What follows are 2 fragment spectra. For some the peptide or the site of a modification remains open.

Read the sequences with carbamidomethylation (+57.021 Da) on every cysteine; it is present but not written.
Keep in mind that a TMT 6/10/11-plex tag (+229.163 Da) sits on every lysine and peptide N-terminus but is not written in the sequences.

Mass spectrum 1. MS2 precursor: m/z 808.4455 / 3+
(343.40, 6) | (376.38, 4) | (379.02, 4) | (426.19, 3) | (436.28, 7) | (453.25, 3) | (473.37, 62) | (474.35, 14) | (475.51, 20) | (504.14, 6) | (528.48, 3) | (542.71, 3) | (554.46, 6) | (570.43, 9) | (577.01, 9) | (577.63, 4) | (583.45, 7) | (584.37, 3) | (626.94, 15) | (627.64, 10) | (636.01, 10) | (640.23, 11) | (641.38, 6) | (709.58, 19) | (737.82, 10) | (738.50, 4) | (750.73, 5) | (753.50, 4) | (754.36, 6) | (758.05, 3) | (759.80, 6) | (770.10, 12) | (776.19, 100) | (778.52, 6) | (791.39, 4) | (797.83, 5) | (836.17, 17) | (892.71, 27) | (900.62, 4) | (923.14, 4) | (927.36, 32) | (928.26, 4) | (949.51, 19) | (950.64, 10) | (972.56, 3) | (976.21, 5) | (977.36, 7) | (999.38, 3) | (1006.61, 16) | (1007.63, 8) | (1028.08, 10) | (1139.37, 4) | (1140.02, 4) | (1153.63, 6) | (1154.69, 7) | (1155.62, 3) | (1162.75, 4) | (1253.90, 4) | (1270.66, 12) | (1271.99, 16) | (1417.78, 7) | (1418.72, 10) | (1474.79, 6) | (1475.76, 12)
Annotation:
776.19  precursor-H3PO4+++
473.37  y2
927.36  b16-H3PO4++
892.71  b15++ or y14++
475.51  y6++
709.58  b11++
949.51  y6
836.17  b14++
1006.61  y7
626.94  b10-H2O++
474.35  y2 isotope
1270.66  b10
640.23  y3
737.82  b12++
950.64  y6 isotope
636.01  b10++
570.43  b9-H2O++
1007.63  y7 isotope
1417.78  b11
343.40  b1
641.38  y3 isotope
1153.63  y8
1474.79  b12
754.36  y5-H3PO4
791.39  y12++
753.50  y4
376.38  y1
426.19  y6-H3PO4++
528.48  y8-H3PO4++
Proposed peptides:
* LPSISDLDSIFGPVLS(+79.97)PK 99%
Theoretical neutral mass: 2422.3166 Da
Intensity explained: 69%
Backbone bonds with an ion: 9 of 17

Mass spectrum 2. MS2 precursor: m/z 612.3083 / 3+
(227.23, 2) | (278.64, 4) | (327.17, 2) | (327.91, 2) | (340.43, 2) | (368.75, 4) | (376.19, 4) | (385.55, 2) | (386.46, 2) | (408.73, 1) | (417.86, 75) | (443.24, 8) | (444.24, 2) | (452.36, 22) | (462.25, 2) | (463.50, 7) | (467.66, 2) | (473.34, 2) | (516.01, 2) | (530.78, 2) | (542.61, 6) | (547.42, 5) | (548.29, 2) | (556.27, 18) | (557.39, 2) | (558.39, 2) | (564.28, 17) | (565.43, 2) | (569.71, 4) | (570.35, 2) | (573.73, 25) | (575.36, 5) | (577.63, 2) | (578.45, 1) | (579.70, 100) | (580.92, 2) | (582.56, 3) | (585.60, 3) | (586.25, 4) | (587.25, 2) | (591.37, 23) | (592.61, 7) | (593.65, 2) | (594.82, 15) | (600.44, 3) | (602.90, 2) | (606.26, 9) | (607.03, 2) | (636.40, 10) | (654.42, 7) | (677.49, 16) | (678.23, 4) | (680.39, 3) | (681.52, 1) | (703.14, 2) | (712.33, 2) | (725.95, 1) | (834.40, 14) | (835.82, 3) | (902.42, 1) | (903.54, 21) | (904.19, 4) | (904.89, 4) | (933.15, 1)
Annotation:
579.70  precursor-H3PO4+++
417.86  b5-H3PO4++
591.37  y8++
452.36  y6++
903.54  y6
556.27  b3-H3PO4
564.28  y3
677.49  y4
834.40  b5-H3PO4
636.40  b8++ or b3-H2O
606.26  precursor-H2O+++
463.50  y2
654.42  b3
547.42  y3-NH3
278.64  b3-H3PO4++
557.39  b3-H3PO4 isotope
565.43  y3 isotope
530.78  b7-H3PO4++
327.17  b4-H3PO4++
Proposed peptides:
* RST(+79.97)PT(+79.97)PELTSK 65%
* RS(+79.97)TPT(+79.97)PELTSK 30%
These differ only in where the modification sits.

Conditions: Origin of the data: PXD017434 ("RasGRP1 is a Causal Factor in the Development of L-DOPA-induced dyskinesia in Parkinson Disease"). Taxonomy: Mus musculus. Protease for the digest: trypsin. The instrument was Orbitrap Fusion, and the fragmentation method was CID. The fragment scans are low resolution (about ±0.5 m/z).